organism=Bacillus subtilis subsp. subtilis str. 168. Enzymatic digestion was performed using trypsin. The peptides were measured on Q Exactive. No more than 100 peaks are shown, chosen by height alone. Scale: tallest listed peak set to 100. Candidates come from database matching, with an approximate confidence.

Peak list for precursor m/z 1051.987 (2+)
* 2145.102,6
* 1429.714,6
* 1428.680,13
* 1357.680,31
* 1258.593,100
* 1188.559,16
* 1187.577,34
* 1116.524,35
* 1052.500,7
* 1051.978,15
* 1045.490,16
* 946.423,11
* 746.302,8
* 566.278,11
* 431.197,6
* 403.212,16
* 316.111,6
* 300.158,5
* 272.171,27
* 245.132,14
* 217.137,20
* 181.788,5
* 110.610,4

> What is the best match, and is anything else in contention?
MLGEDEAVAAAVNEHYMPR, almost certain

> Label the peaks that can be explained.
272.17,y2+
403.21,y3+
566.28,y4+
946.42,y7+
1045.49,y8+
1116.52,y9+
1187.58,y10+
1258.59,y11+
1357.68,y12+
245.13,b2+
431.20,b4+
746.30,b7+
217.14,a2+
300.16,internal-LGE

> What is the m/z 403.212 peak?
For m/z 403.212, the assignment is y3+: the last 3 residues (MPR), charge 1+.

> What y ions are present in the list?
y2, y3, y4, y7, y8, y9, y10, y11 and y12.

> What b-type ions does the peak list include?
b2, b4 and b7.